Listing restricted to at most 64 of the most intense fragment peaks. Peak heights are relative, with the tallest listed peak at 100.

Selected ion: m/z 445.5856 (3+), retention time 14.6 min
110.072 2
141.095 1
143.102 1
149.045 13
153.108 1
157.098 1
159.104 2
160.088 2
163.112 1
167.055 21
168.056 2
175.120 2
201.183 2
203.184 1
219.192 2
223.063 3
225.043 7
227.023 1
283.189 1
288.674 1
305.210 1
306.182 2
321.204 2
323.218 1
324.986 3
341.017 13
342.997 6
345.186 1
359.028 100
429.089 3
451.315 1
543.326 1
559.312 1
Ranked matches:
  (+304.21)-RDLGTANQR (strong)
Modifications: an iTRAQ 8-plex tag on the N-terminus
Chemical formula: C47[13C]7H95N20[15N]O18
Calculated monoisotopic mass: 1333.7369 Da
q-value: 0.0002
Measured neutral mass: 1333.735 Da
Peak identities: 175.120 [y1], 288.674 [b2++], 559.312 [b2-NH3]

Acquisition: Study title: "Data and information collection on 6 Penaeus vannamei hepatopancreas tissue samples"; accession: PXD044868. The sample was taken from Penaeus vannamei. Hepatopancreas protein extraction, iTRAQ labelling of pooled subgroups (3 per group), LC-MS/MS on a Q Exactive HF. The digestion used trypsin. The instrument used was Q Exactive HF.